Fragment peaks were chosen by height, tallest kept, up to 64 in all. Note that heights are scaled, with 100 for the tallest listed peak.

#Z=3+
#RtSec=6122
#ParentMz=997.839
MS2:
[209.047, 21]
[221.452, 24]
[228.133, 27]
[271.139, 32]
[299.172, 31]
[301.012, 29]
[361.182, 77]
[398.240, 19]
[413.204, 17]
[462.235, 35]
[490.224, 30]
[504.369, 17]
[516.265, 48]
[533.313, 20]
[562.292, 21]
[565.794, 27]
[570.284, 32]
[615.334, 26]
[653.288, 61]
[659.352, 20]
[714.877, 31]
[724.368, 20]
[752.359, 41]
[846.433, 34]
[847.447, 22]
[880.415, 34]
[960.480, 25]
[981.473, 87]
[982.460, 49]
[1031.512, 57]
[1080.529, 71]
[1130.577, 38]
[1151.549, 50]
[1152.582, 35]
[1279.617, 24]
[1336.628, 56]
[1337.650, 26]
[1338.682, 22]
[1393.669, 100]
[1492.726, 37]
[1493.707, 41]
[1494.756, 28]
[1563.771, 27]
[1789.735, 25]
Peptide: YGLQVADVNAVVQAAVGGQAVTQVYEGER (0.99)
Modifications: none
Chemical formula: C130H207N37O44
Monoisotopic mass: 2990.5098 Da
Share of listed intensity explained: 62%
Backbone bonds with an ion: 18 of 28
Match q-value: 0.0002
Source protein: Putative Heavy metal efflux pump, CzcA family, Acriflavine resistance protein B (NITMOv2_2410, A0A0K2GCY9)
Protein's organism: Nitrospira moscoviensis
Order not shown by the fragments: Y1-Q4, V5-V8, V12-A14, G27-R29
Peak annotations: 1393.669 = y13 | 981.473 = y8 | 361.182 = y3 | 1080.529 = y9 | 653.288 = y5 | 1031.512 = b10 | 1336.628 = y12 | 1151.549 = y10 | 752.359 = y6 | 1130.577 = b11 | 1492.726 = y14 | 462.235 = b4 | 846.433 = b8 | 880.415 = y7 | 271.139 = internal QAA | 299.172 = internal GLQ | 490.224 = y4 | 1563.771 = y15 | 228.133 = internal QV | 960.480 = b9 | 1279.617 = y11 | 398.240 = internal GLQV

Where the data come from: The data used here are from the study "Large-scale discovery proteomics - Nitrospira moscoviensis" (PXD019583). Species sampled: Nitrospira moscoviensis. Conditions of this sample: run type: fraction series; strain: M-1; genome: NZ_CP011801.1; material: cells; medium: NOB mineral salts medium with nitrite; setting: membrane bioreactor, steady state; extract: soluble protein fraction, high pH reversed-phase fractionated; fraction: high pH fraction 2. Protein digestion was performed with trypsin. Acquisition instrument: Q Exactive.